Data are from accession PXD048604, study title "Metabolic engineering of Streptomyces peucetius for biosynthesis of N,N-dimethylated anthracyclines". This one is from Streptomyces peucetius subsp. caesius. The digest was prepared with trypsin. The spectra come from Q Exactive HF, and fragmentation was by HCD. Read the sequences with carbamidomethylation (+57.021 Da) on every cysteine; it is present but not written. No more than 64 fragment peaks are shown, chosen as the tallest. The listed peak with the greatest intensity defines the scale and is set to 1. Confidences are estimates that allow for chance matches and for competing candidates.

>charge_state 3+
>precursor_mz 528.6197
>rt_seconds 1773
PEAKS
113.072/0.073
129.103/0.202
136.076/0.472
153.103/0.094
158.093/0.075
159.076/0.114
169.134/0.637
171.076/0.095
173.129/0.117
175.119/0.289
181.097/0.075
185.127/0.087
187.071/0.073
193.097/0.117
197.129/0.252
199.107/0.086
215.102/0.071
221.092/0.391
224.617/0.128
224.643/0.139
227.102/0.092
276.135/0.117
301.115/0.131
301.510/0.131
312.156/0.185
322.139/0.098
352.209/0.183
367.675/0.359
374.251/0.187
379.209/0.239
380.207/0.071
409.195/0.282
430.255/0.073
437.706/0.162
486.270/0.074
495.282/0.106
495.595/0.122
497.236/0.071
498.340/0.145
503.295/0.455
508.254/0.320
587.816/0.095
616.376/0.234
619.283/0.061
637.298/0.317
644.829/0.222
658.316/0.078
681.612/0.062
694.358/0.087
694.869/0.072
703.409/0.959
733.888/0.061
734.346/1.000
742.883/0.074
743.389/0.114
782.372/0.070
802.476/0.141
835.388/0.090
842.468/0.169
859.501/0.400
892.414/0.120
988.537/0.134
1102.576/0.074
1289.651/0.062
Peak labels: 158.093 y1-NH3 | 159.076 int. DA-CO | 169.134 a2 | 175.119 y1 | 187.071 int. DA | 197.129 b2 | 215.102 int. VD | 301.115 int. DAN | 312.156 int. PVD | 352.209 y6 2+ | 374.251 y3 | 430.255 y8 2+ | 486.270 y4-NH3 | 495.595 y14 3+ | 497.236 int. PVDAN | 503.295 y4 | 616.376 y5 | 644.829 y12 2+ | 694.358 y13 2+ | 703.409 y6 | 733.888 y14-H2O 2+ | 742.883 y14 2+ | 743.389 y14 2+ iso1 | 782.372 b8 | 802.476 y7 | 842.468 y8-NH3 | 859.501 y8 | 988.537 y9 | 1102.576 y10
Ranked matches:
1. VPVDANEGVSIEKAR, probability 99%
PTMs: none
Calculated mass: 1582.8315 Da
Share of listed intensity explained: 48%
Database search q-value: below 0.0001
Precursor neutral mass: 1582.837 Da